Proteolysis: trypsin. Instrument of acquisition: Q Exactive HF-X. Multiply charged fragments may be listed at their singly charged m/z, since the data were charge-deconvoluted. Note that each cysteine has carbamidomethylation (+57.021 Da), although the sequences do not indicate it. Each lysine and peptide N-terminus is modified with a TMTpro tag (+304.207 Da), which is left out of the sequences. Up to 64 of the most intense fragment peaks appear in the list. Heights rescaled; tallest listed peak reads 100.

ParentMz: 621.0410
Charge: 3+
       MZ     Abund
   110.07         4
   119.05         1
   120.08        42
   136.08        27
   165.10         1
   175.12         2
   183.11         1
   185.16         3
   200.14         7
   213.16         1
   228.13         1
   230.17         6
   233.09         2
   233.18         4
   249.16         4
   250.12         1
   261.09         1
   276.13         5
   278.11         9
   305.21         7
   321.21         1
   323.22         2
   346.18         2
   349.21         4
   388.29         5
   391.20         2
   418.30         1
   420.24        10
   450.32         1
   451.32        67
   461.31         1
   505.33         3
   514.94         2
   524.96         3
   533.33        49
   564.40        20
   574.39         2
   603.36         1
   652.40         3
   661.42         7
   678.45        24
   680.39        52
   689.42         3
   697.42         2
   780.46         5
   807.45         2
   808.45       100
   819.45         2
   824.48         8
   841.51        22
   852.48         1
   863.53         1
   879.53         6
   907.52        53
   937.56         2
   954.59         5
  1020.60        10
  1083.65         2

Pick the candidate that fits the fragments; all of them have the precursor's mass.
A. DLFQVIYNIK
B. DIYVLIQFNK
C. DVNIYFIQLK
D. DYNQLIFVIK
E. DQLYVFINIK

Best fit: A

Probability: 99%
Fragment annotation:
451.32: y1
564.40: y2
678.45: y3
841.51: y4
954.59: y5
420.24: b1
533.33: b2
680.39: b3
808.45: b4
907.52: b5
1020.60: b6
661.42: y3-NH3
824.48: y4-NH3
937.56: y5-NH3
505.33: a2
652.40: a3
780.46: a4
879.53: a5
185.16: int. VI-CO
200.14: int. QV-CO
213.16: int. VI
228.13: int. QV
250.12: int. YN-CO
276.13: int. FQ
278.11: int. YN
391.20: int. IYN
120.08: imm(F)
136.08: imm(Y)
305.21: whole tag